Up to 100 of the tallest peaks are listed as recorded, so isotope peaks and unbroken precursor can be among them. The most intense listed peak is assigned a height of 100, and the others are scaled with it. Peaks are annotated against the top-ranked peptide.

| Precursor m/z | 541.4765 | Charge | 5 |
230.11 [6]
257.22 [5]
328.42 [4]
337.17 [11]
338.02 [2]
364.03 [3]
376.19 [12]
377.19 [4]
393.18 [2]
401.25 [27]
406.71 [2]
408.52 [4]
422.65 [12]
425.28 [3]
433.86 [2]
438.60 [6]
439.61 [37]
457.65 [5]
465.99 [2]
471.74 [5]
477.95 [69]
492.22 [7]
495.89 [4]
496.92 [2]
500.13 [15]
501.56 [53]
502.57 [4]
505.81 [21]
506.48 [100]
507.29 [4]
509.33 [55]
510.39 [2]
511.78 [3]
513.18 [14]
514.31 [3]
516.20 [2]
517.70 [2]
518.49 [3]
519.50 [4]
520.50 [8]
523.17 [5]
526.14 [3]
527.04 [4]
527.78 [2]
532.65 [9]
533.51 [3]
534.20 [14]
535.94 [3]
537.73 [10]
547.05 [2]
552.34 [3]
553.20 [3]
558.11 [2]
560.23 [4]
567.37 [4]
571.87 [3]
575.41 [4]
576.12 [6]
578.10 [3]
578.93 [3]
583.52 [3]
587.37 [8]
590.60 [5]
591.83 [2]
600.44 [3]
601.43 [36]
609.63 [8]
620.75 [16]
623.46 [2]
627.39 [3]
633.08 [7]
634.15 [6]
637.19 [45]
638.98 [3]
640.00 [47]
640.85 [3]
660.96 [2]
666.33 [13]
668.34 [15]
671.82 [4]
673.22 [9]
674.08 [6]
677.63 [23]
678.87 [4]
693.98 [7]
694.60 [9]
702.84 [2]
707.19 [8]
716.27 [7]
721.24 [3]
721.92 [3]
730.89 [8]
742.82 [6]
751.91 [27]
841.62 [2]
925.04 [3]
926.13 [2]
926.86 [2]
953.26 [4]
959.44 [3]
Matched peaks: 337.17 = y3^2, 376.19 = y1, 377.19 = y1 M+1, 393.18 = b1, 401.25 = y8^3, 422.65 = b5^2 or y5^2, 477.95 = b8^3, 501.56 = y11^3 or b9^3, 513.18 = y2, 514.31 = y2 M+1, 534.20 = b10^3, 537.73 = precursor-H2O^5, 601.43 = y8^2 or b6^2, 620.75 = y12^3, 637.19 = y9^2, 640.00 = b13^3, 666.33 = y13^3, 673.22 = y3, 677.63 = b14^3, 694.60 = y10^2, 707.19 = b4, 751.91 = y11^2 or b9^2
Proposed peptide: [+229.1629]-YQGEHK[+229.1629]DDAPTC[+57.0215]GIC[+57.0215]HK[+229.1629] - firm, 98%
Modified residues: a TMT 6/10/11-plex tag on the N-terminus, a TMT 6/10/11-plex tag on K6, carbamidomethylation on C12, carbamidomethylation on C15 and a TMT 6/10/11-plex tag on K17
Chemical formula: C107[13C]12H186N29[15N]3O35S2
Explained intensity: 47%
Cleavages seen: 11 of 16
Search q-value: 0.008
Stretches of unproven order: Q2-E4, K6-D7, T11-G13

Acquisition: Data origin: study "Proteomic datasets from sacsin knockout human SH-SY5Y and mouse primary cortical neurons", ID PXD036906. The sample under study is from Mus musculus. Peptides were produced with trypsin as the protease. Acquired with CID fragmentation. Expect fragment mass errors of up to 0.5 m/z.